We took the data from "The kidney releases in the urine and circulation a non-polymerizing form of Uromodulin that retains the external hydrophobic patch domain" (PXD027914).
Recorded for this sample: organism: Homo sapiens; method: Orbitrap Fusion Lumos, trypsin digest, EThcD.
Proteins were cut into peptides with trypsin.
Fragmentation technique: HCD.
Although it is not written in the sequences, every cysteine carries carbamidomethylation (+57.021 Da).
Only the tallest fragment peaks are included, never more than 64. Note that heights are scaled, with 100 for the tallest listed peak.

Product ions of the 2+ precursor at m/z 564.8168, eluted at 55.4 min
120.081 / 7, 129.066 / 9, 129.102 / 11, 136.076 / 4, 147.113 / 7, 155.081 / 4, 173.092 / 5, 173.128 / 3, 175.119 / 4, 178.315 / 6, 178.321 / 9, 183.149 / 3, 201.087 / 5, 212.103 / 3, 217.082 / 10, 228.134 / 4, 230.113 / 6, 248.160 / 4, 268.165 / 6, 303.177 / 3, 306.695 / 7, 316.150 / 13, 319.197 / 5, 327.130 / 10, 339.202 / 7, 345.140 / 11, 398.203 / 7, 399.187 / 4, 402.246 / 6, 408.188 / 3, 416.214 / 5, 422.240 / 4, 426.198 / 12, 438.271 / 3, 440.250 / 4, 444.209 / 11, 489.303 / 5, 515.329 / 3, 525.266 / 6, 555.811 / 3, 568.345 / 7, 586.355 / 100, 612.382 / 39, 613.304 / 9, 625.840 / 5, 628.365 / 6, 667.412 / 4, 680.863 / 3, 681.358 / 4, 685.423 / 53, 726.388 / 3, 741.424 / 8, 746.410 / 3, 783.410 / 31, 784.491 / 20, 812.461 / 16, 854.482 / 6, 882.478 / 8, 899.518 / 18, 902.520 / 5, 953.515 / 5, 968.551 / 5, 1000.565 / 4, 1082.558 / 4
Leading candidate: GATDVVPGLATK (0.99)
PTMs: none; Calculated mass: 1127.6186 Da; Precursor mass error: +0.4 ppm; Backbone bonds with an ion: 9 of 11; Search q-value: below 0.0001; Measured neutral mass: 1127.619 Da; Order not shown by the fragments: G1-A2, G8-L9
Explained peaks: 129.066 [b2], 129.102 [y1-H2O], 147.113 [y1], 155.081 [int PG], 173.092 [int AT], 212.103 [b3-H2O], 217.082 [int TD], 230.113 [b3], 248.160 [y2], 268.165 [int PGL], 316.150 [int TDV], 319.197 [y3], 327.130 [b4-H2O], 339.202 [int PGLA], 345.140 [b4], 416.214 [a5], 426.198 [b5-H2O], 440.250 [int PGLAT], 444.209 [b5], 489.303 [y5], 525.266 [b6-H2O], 555.811 [prec-H2O^2], 568.345 [y6-H2O], 586.355 [y6], 667.412 [y7-H2O], 685.423 [y7], 784.491 [y8], 899.518 [y9], 1000.565 [y10]
Apparently also in the isolation window: NRVNELGVAEPIVQR [z=3] - 175.119 [y1], 303.177 [y2], 402.246 [y3], 515.329 [y4], 612.382 [y5], 613.304 [b5], 726.388 [b6], 741.424 [y6], 783.410 [b7], 812.461 [y7], 882.478 [b8], 953.515 [b9], 968.551 [y9], 1082.558 [b10]